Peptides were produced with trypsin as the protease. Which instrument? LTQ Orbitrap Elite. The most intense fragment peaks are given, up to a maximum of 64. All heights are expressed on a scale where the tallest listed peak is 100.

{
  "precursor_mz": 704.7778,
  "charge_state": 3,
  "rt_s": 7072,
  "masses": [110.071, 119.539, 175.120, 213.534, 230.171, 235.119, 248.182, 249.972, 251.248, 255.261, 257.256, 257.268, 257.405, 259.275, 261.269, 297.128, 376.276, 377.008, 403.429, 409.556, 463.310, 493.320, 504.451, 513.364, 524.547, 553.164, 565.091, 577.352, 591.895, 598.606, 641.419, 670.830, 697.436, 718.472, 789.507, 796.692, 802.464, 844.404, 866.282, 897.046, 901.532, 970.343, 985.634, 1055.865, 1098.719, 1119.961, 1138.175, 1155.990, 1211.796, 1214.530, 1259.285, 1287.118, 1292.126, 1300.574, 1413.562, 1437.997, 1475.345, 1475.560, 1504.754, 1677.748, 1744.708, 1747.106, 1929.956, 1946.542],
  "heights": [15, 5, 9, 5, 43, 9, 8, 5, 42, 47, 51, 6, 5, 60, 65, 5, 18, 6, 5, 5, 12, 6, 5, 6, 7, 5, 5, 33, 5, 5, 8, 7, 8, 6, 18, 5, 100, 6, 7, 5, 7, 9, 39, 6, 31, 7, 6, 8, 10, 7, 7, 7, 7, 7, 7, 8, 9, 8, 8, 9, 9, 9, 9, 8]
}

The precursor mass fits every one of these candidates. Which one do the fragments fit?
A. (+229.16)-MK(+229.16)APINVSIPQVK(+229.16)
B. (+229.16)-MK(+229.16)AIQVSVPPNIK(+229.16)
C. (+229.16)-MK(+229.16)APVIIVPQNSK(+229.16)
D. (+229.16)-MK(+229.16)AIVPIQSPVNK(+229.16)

It's C: (+229.16)-MK(+229.16)APVIIVPQNSK(+229.16). Matched ions (b and y): 3 for A, 3 for B, 11 for C and 6 for D.

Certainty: 0.99
Assignments: 802.464 [y5]; 230.171 [whole tag]; 985.634 [b5]; 577.352 [y3]; 1098.719 [b6]; 376.276 [y1]; 789.507 [b3]; 463.310 [y2]; 1211.796 [b7]; 901.532 [y6]; 493.320 [b5(2+)]; 718.472 [b2]